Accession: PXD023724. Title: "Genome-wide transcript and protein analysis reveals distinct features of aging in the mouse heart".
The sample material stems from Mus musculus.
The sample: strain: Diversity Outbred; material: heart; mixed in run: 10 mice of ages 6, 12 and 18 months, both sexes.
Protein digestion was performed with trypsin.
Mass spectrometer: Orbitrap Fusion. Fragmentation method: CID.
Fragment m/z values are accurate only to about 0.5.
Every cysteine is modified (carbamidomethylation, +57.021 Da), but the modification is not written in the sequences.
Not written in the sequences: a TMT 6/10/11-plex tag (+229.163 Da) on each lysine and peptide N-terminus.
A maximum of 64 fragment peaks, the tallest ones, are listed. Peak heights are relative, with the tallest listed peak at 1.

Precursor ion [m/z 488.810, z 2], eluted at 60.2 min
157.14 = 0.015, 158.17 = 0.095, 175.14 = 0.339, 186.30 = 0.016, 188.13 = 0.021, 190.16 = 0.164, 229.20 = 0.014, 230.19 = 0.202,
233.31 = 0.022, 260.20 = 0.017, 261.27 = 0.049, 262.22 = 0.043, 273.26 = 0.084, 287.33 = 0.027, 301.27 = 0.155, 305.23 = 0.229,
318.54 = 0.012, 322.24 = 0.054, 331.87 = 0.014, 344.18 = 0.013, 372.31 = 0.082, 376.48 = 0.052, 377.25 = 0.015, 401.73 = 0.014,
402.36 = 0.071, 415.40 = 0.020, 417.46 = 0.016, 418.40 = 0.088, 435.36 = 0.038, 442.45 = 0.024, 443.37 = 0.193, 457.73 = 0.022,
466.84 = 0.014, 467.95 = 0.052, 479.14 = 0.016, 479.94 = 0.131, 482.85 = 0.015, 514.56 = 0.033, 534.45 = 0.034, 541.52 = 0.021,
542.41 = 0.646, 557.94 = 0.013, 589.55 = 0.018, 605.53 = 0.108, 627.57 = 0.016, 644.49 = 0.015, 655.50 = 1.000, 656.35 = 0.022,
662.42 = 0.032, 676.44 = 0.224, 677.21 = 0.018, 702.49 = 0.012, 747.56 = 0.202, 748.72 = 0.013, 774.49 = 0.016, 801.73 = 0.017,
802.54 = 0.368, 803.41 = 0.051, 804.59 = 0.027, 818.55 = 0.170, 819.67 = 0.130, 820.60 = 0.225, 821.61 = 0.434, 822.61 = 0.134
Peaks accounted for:
* 175.14 = y1+ +R
* 322.24 = y2+ +F
* 435.36 = y3+ +L
* 534.45 = y4+ +V
* 605.53 = y5+ +A
* 676.44 = y6+ +A
* 301.27 = b1+ +A
* 372.31 = b2+ +A
* 443.37 = b3+ +A
* 542.41 = b4+ +V
* 655.50 = b5+ +L
* 802.54 = b6+ +F
* 158.17 = y1-NH3+
* 305.23 = y2-NH3+
* 418.40 = y3-NH3+
* 273.26 = a1+
* 415.40 = a3+
* 479.94 = p-H2O++
* 656.35 = b5+ 13C
* 803.41 = b6+ 13C
What it could be: {"AAAVLFR": "99%"}
Modifications: only the fixed ones | Molecular formula: C43[13C]4H78N11[15N]O10 | Theoretical neutral mass: 975.6068 Da | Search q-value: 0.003 | Measured neutral mass: 975.605 Da | Cleavage: one end was not made by the enzyme | Stretches of unproven order: none